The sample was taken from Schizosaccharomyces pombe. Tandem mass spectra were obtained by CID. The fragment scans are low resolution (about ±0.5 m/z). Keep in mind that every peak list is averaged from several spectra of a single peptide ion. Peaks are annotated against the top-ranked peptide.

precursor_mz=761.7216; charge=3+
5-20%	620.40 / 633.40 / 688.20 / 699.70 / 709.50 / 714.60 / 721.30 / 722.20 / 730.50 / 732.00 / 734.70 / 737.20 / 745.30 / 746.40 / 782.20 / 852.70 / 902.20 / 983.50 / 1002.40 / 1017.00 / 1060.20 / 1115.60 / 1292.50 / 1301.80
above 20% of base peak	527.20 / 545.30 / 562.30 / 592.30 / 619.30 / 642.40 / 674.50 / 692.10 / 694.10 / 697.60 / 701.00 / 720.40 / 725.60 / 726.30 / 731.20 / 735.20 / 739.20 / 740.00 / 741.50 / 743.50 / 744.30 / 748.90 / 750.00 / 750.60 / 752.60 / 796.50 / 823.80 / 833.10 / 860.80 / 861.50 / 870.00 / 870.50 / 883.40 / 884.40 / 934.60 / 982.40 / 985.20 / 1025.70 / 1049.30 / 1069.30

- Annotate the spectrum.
  m/z 562.30: y5
m/z 619.30: y6 +G
m/z 720.40: y7 +T
m/z 883.40: y8 +Y
m/z 982.40: y9 +V
m/z 796.50: y15 2+
m/z 870.00: y16 2+ +F
m/z 934.60: y17 2+ +E
m/z 985.20: y18 2+ +T
m/z 1049.30: y19 2+ +Q
m/z 545.30: b5
m/z 1002.40: b9
m/z 1115.60: b10 +I
m/z 1301.80: b12 +SV
m/z 701.00: b13 2+ +V
m/z 833.10: b15 2+ +YT
m/z 1025.70: b19 2+
m/z 1069.30: b20 2+ +S
m/z 527.20: b5-H2O
m/z 642.40: b12-H2O 2+
m/z 1060.20: b20-H2O 2+
m/z 692.10: b13-H2O 2+ or b6
m/z 620.40: y6 M+1
m/z 721.30: y7 M+1
m/z 884.40: y8 M+1
m/z 983.50: y9 M+1

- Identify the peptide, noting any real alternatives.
  - SVQTEFPNVISVVYTGDNVSK (confidence 0.99)

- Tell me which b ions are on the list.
  b5, b9, b10, b12, b13, b15, b19 and b20.